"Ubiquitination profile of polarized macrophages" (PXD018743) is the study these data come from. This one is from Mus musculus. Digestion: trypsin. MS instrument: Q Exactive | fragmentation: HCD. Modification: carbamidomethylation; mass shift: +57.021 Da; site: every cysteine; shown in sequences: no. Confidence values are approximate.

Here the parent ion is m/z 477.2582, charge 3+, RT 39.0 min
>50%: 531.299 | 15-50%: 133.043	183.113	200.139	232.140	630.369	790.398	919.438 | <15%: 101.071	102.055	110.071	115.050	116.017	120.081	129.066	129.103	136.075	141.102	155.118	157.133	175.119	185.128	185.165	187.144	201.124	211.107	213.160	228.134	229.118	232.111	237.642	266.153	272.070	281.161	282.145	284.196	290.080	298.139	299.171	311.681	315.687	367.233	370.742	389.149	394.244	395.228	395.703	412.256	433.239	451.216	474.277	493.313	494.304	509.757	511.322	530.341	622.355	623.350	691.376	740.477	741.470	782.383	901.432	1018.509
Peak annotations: 175.119 -> y1, 232.140 -> y2, 474.277 -> y3, 237.642 -> y3(2+), 531.299 -> y4, 266.153 -> y4(2+), 630.369 -> y5, 315.687 -> y5(2+), 790.398 -> y6, 395.703 -> y6(2+), 919.438 -> y7, 1018.509 -> y8, 509.757 -> y8(2+), 228.134 -> b2, 299.171 -> b3, 412.256 -> b4, 511.322 -> b5, 901.432 -> y7-18, 451.216 -> y7-18(2+), 211.107 -> b2-17, 281.161 -> b3-18, 282.145 -> b3-17, 394.244 -> b4-18, 395.228 -> b4-17, 493.313 -> b5-18, 622.355 -> b6-18, 782.383 -> b7-18, 101.071 -> a1, 200.139 -> a2, 157.133 -> int AL-28, 185.128 -> int AL, 185.165 -> int LV-28, 201.124 -> int VE-28, 213.160 -> int LV, 229.118 -> int VE, 272.070 -> int EC-18, 284.196 -> int VAL, 290.080 -> int EC, 389.149 -> int VEC, 102.055 -> E immonium, 133.043 -> C(cam) immonium
Matches: {"QVALVECVGK(gg)GR": "99%"}
Molecular formula: C59H104N20O19S; Monoisotopic mass: 1428.7507 Da; Precursor mass error: +1.4 ppm; Protein: Activin receptor type-1-like (Acvrl1, Q61288); Protein positions: 200-211; Taxon: Mus musculus; Observed mass: 1428.753 Da